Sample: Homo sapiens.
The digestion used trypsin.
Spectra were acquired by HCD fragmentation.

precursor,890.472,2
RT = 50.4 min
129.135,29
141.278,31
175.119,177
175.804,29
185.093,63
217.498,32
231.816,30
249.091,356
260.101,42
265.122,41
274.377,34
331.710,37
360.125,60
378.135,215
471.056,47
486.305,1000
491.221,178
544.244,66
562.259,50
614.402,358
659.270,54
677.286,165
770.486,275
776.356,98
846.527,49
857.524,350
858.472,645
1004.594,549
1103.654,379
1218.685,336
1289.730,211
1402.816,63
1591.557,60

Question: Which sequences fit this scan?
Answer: M[Oxidation]TELADVFSGVKPLTR
Confidence: near certain

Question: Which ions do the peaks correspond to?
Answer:
y1: 175.119
b2-CH4SO: 185.093
b2: 249.091
b3-H2O: 360.125
b3: 378.135
y4: 486.305
b4: 491.221
b5-H2O: 544.244
b5: 562.259
y5: 614.402
b6-H2O: 659.270
b6: 677.286
y7: 770.486
b7: 776.356
y8: 857.524
precursor-CH4SO²⁺: 858.472
y9: 1004.594
y10: 1103.654
y11: 1218.685
y12: 1289.730
y13: 1402.816

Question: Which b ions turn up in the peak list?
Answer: b2, b3, b4, b5, b6 and b7.

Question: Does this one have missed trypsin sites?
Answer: It has none.